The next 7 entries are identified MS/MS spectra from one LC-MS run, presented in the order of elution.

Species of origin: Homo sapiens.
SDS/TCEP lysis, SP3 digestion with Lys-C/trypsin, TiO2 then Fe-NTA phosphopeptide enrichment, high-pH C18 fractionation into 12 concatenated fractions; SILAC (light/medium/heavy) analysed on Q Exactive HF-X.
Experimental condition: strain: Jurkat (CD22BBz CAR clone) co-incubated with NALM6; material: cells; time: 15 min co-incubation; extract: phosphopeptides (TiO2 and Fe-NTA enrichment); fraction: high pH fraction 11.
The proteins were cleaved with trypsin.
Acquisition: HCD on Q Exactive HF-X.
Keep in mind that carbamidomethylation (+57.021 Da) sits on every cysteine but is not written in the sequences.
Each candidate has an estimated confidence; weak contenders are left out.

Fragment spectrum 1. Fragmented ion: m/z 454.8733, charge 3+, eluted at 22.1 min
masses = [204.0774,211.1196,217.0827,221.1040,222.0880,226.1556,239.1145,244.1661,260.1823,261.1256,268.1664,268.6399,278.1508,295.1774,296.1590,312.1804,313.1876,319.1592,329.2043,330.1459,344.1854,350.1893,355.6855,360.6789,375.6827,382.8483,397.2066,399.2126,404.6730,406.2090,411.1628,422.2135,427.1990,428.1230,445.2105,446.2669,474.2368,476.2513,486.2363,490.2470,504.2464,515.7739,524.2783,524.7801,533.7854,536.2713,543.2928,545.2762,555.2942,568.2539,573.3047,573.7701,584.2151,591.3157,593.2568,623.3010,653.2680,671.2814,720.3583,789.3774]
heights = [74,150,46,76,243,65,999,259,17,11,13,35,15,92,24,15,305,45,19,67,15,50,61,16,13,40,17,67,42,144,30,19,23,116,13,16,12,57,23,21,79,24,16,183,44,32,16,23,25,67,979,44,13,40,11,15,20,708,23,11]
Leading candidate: SEPR(+6)S(ph)PSHSMR(+6)
ID confidence: highly likely, 90%
Assigned peaks: y2 (312.1804) | y3 (399.2126) | y4 (536.2713) | y4++ (268.6399) | y5 (623.3010) | y6 (720.3583) | y6++ (360.6789) | y9++ (573.7701) | y9+++ (382.8483) | b2 (217.0827) | y7-H3PO4 (789.3774) | y9-H3PO4++ (524.7801) | b5-H3PO4 (545.2762) | precursor-H3PO4+++ (422.2135)

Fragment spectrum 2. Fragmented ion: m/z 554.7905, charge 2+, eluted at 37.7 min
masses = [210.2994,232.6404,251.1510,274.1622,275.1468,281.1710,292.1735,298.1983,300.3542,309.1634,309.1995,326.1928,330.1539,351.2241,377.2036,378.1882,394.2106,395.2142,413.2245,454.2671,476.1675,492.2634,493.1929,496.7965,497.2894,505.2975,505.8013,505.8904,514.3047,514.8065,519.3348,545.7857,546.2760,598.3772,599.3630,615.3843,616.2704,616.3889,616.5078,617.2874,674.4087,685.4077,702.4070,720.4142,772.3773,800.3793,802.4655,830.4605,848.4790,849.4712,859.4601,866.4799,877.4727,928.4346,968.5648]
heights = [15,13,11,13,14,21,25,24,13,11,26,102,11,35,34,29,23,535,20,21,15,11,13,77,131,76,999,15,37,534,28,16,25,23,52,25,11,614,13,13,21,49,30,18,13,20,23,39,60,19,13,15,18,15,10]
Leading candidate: R(+6)YS(ph)PPIQR(+6)
ID confidence: almost certain, 99%
Assigned peaks: y2 (309.1995) | y4 (519.3348) | y5 (616.3889) | b2 (326.1928) | b3 (493.1929) | b6 (800.3793) | b7 (928.4346) | y2-NH3 (292.1735) | y5-NH3 (599.3630) | y6-H3PO4 (685.4077) | y7-H3PO4 (848.4790) | b2-NH3 (309.1634) | b3-H3PO4 (395.2142) | b3-NH3 (476.1675) | b4-H3PO4 (492.2634) | b6-H3PO4 (702.4070) | b7-H3PO4 (830.4605) | a2 (298.1983) | precursor-H3PO4++ (505.8013) | precursor-H2O++ (545.7857) | precursor-NH3++ (546.2760)

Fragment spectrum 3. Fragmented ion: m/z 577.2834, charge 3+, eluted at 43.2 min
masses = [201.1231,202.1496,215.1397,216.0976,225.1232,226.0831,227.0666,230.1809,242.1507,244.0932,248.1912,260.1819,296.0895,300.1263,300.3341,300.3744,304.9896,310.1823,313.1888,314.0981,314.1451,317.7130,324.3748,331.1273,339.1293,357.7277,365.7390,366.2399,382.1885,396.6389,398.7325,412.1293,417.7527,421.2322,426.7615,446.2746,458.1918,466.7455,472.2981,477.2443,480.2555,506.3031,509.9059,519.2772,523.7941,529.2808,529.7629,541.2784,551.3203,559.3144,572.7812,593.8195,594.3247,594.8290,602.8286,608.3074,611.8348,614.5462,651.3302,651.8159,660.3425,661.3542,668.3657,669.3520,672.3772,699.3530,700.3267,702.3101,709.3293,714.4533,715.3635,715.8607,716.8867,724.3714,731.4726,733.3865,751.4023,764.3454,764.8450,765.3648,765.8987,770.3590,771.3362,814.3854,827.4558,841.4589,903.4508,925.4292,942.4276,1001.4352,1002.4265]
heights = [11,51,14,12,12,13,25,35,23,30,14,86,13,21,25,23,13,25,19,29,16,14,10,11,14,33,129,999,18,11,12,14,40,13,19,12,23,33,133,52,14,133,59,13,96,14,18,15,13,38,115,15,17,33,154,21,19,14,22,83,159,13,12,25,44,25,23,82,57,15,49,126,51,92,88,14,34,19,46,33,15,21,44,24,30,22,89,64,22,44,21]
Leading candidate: ALQDSAPDR(+6)PS(ph)PVER(+6)
ID confidence: almost certain, 99%
Assigned peaks: y2 (310.1823) | y4 (506.3031) | y6 (770.3590) | y7++ (466.7455) | y9++ (572.7812) | y10++ (608.3074) | y11++ (651.8159) | y12++ (709.3293) | b3 (313.1888) | b10++ (529.2808) | y6-H3PO4 (672.3772) | y7-H3PO4++ (417.7527) | y9-H3PO4++ (523.7941) | y10-H3PO4++ (559.3144) | y11-H3PO4++ (602.8286) | y12-H3PO4++ (660.3425) | y12-H2O++ (700.3267) | y13-H3PO4++ (724.3714) | y13-H2O++ (764.3454) | y13-NH3++ (764.8450) | b13-NH3++ (702.3101) | internal-QDS (331.1273)

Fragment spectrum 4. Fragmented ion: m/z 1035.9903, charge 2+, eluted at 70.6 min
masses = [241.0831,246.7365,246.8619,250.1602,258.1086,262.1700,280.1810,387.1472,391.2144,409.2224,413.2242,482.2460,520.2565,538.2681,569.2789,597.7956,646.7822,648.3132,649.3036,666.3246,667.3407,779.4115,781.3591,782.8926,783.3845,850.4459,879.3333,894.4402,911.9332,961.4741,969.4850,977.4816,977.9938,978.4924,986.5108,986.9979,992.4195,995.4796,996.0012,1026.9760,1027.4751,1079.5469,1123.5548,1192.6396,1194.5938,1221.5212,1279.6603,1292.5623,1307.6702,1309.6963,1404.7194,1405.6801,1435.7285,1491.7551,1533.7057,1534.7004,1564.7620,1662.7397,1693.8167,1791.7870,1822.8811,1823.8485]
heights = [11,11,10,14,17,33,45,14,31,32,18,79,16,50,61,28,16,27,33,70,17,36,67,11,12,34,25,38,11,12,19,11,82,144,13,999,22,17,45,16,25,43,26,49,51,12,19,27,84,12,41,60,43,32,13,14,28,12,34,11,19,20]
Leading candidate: R(+6)SYS(ph)SPDITQAIQEEEK(+4)
ID confidence: highly likely, 85%
Other candidates: R(+6)SYSS(ph)PDITQAIQEEEK(+4) (less likely, 15%)
Assigned peaks (best match): y2 (280.1810) | y3 (409.2224) | y4 (538.2681) | y5 (666.3246) | y6 (779.4115) | y7 (850.4459) | y8 (978.4924) | y9 (1079.5469) | y10 (1192.6396) | y11 (1307.6702) | y12 (1404.7194) | y13 (1491.7551) | b2 (250.1602) | b3 (413.2242) | b7 (879.3333) | b8 (992.4195) | b10 (1221.5212) | b11 (1292.5623) | b11++ (646.7822) | b13 (1533.7057) | b14 (1662.7397) | b15 (1791.7870) | y2-H2O (262.1700) | y3-H2O (391.2144) | y4-H2O (520.2565) | y5-H2O (648.3132) | y5-NH3 (649.3036) | y8-NH3 (961.4741) | b4-H3PO4 (482.2460) | b5-H3PO4 (569.2789) | b7-H3PO4 (781.3591) | b8-H3PO4 (894.4402) | b9-H3PO4 (995.4796) | b10-H3PO4 (1123.5548) | b11-H3PO4 (1194.5938) | b11-H3PO4++ (597.7956) | b13-H3PO4 (1435.7285) | b14-H3PO4 (1564.7620) | b14-H3PO4++ (782.8926) | b15-H3PO4 (1693.8167) | b16-H3PO4 (1822.8811) | b16-H3PO4++ (911.9332) | precursor-H3PO4++ (986.9979) | precursor-H2O++ (1026.9760) | precursor-NH3++ (1027.4751) | internal-QE (258.1086) | b13 isotope (1534.7004)

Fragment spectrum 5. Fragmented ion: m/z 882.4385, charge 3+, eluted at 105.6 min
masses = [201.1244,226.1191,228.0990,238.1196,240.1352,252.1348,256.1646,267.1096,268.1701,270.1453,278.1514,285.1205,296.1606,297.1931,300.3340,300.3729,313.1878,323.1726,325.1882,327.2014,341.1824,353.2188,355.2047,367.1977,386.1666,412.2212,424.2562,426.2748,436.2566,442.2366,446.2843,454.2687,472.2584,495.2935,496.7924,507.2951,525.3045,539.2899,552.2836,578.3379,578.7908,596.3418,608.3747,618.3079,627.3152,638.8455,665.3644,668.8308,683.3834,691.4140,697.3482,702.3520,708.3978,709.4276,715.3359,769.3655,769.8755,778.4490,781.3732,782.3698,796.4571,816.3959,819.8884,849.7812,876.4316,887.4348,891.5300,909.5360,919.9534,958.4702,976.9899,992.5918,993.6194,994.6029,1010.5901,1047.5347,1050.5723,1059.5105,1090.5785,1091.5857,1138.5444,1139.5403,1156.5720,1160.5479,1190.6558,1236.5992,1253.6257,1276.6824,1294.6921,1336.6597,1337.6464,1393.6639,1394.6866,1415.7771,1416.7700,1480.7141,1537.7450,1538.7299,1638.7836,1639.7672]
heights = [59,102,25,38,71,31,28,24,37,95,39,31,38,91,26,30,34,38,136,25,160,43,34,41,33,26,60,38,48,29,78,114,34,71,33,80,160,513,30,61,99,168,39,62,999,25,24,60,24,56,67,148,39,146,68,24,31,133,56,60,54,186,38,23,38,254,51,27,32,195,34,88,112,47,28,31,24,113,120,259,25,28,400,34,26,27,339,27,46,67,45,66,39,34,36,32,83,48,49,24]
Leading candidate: TPAALAALSLTGSGT(ph)PPTAANYPSSSR(+6)
ID confidence: highly likely, 90%
Other candidates: TPAALAALSLTGS(ph)GTPPTAANYPSSSR(+6) (less likely, 10%)
Assigned peaks (best match): y2 (268.1701) | y3 (355.2047) | y4 (442.2366) | y5 (539.2899) | y6 (702.3520) | y7 (816.3959) | y8 (887.4348) | y9 (958.4702) | y10 (1059.5105) | y11 (1156.5720) | y11++ (578.7908) | y12 (1253.6257) | y12++ (627.3152) | b3 (270.1453) | b4 (341.1824) | b5 (454.2687) | b6 (525.3045) | b7 (596.3418) | b8 (709.4276) | b9 (796.4571) | b10 (909.5360) | b11 (1010.5901) | y11-NH3 (1139.5403) | y12-NH3 (1236.5992) | y12-H2O++ (618.3079) | y13-H3PO4 (1336.6597) | y13-H3PO4++ (668.8308) | y14-H3PO4++ (697.3482) | y15-H3PO4 (1480.7141) | y16-H3PO4 (1537.7450) | y16-H3PO4++ (769.3655) | y17-H3PO4 (1638.7836) | y17-H3PO4++ (819.8884) | y19-H3PO4++ (919.9534) | y22-H3PO4++ (1047.5347) | b3-H2O (252.1348) | b4-H2O (323.1726) | b5-H2O (436.2566) | b6-H2O (507.2951) | b8-H2O (691.4140) | b9-H2O (778.4490) | b10-H2O (891.5300) | b15-H3PO4 (1294.6921) | a4 (313.1878) | a5 (426.2748) | precursor-H3PO4+++ (849.7812) | precursor-H2O+++ (876.4316) | internal-LS (201.1244) | internal-PAA (240.1352) | internal-AAL (256.1646) | internal-PPT-H2O (278.1514) | internal-PPT (296.1606) | internal-AALA (327.2014) | internal-PAAL (353.2188) | internal-PPTA (367.1977) | internal-PAALA (424.2562) | internal-PAALAA (495.2935)

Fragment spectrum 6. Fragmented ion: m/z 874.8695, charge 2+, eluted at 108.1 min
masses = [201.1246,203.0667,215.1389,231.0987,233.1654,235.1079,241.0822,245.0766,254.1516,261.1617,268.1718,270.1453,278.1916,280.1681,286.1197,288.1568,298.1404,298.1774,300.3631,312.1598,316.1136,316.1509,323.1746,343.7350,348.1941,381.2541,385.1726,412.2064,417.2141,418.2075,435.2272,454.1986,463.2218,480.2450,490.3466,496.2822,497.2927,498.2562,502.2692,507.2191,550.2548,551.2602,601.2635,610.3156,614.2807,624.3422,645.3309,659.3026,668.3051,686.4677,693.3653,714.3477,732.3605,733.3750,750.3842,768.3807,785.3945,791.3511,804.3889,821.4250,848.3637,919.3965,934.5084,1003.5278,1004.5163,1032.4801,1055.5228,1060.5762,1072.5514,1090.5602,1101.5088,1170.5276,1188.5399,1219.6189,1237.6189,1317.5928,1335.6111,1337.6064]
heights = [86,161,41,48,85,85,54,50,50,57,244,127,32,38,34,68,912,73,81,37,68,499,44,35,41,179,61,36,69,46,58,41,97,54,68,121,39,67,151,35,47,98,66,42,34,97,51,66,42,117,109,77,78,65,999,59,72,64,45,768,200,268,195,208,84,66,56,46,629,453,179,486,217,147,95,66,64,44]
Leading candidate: DSLFSS(ph)LAGS(ph)QDLSR(+6)
ID confidence: almost certain, 98%
Assigned peaks: y2 (268.1718) | y3 (381.2541) | y4 (496.2822) | y5 (624.3422) | y6 (791.3511) | y7 (848.3637) | y8 (919.3965) | y9 (1032.4801) | b2 (203.0667) | b3 (316.1509) | b4 (463.2218) | b5 (550.2548) | y6-H3PO4 (693.3653) | y7-H3PO4 (750.3842) | y8-H3PO4 (821.4250) | y9-H3PO4 (934.5084) | y10-H3PO4 (1101.5088) | y10-H3PO4++ (551.2602) | y11-H3PO4 (1188.5399) | y12-H3PO4 (1335.6111) | y12-H3PO4++ (668.3051) | b3-H2O (298.1404) | b7-H3PO4 (732.3605) | a3 (288.1568) | a4 (435.2272) | internal-SL (201.1246) | internal-LF-CO (233.1654) | internal-FS (235.1079) | internal-LF (261.1617) | internal-SLF (348.1941)

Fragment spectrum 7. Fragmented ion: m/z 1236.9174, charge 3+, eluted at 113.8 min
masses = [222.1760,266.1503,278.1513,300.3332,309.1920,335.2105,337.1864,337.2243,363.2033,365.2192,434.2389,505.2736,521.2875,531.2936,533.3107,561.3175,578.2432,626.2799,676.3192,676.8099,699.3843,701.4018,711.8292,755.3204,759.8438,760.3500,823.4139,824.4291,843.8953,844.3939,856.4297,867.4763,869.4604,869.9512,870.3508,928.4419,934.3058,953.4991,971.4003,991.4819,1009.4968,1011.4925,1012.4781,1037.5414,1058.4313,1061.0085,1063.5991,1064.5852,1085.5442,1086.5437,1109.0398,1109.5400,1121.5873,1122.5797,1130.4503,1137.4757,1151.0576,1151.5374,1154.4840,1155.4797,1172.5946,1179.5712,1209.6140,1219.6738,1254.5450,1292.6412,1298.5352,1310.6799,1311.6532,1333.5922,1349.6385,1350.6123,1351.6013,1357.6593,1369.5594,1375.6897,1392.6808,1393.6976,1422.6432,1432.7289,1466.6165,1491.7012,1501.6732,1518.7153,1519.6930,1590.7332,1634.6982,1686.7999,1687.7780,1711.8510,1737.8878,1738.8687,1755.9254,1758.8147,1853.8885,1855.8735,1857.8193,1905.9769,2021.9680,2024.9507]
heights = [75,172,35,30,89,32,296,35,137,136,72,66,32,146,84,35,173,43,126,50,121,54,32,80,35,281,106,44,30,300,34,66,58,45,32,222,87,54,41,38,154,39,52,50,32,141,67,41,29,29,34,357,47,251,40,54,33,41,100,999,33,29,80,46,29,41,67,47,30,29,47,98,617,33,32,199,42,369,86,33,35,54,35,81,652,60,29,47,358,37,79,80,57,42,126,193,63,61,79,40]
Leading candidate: K(+4)AEDLDFWLSTT(ph)PPPAPAPAPAPVPSTDECEDAK(+4)
ID confidence: highly likely, 95%
Assigned peaks: y2 (222.1760) | y5 (626.2799) | y6 (755.3204) | y7 (870.3508) | y8 (971.4003) | y9 (1058.4313) | y10 (1155.4797) | y10++ (578.2432) | y11 (1254.5450) | y12 (1351.6013) | y13 (1422.6432) | y13++ (711.8292) | y14 (1519.6930) | y14++ (760.3500) | y15 (1590.7332) | y16 (1687.7780) | y16++ (844.3939) | y17 (1758.8147) | y18 (1855.8735) | y18++ (928.4419) | y20++ (1012.4781) | y21++ (1061.0085) | y22++ (1109.5400) | y26++ (1350.6123) | b5 (561.3175) | b7 (823.4139) | b8 (1009.4968) | b9 (1122.5797) | b10 (1209.6140) | b11 (1310.6799) | b16 (1853.8885) | b18 (2021.9680) | b18++ (1011.4925) | b22++ (1179.5712) | b31++ (1686.7999) | y10-H2O (1137.4757) | y12-H2O (1333.5922) | y14-H2O (1501.6732) | y23-H3PO4++ (1151.0576) | b8-H2O (991.4819) | b11-H2O (1292.6412) | b12-H3PO4 (1393.6976) | internal-PPA (266.1503) | internal-PAPA (337.1864) | internal-PPPA (363.2033) | internal-PAPV (365.2192) | internal-PPAPA (434.2389) | internal-PPPAPA (531.2936) | internal-PAPAPV (533.3107)